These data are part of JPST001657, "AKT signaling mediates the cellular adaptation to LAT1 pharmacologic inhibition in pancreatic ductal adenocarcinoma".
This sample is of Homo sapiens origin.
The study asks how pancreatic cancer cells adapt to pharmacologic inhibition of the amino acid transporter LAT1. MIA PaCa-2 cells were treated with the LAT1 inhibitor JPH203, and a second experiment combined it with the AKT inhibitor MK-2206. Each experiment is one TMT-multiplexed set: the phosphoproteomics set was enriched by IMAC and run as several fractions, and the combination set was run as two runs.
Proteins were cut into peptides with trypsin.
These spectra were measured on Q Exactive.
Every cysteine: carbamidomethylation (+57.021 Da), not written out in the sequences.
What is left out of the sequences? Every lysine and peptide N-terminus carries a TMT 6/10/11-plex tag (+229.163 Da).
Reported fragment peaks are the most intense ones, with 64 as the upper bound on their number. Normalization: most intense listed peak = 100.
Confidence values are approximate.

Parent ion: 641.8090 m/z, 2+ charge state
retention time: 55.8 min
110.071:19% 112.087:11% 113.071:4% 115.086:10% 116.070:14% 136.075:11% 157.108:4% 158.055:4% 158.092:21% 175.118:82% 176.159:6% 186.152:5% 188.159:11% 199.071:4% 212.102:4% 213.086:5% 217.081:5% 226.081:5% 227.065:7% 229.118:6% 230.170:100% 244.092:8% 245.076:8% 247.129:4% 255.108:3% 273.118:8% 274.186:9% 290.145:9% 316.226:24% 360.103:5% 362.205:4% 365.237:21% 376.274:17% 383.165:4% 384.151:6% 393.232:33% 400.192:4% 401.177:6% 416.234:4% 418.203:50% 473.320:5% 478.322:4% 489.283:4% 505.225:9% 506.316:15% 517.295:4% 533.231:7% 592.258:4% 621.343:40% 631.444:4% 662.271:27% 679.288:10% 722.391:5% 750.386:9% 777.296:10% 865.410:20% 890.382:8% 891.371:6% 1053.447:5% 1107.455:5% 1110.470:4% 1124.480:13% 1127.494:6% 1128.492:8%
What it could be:
- YIDEN(deam)QDR (0.99)
PTMs: deamidation on N5; Explained intensity: 68%; Bonds covered: 7 of 7; Source protein: Cytosolic non-specific dipeptidase (CNDP2, Q96KP4); Position in protein: 10-17; Taxon: Homo sapiens; Measured neutral mass: 1281.603 Da; Order taken from the database: none
Assigned peaks:
immonium R-NH3	112.087
immonium Y	136.075
y1-H2O	157.108
y1-NH3	158.092
y1	175.118
internal DE-CO	217.081
internal DE-H2O	227.065
internal ID	229.118
whole tag	230.170
internal N(deam)Q	244.092
internal DE	245.076
y2-NH3	273.118
y2	290.145
internal DEN(deam)	360.103
a1	365.237
b1	393.232
y3-H2O	400.192
y3-NH3	401.177
y3	418.203
a2	478.322
b2	506.316
y4	533.231
b3	621.343
y5	662.271
a4	722.391
b4	750.386
y6	777.296
b5	865.410
y7	890.382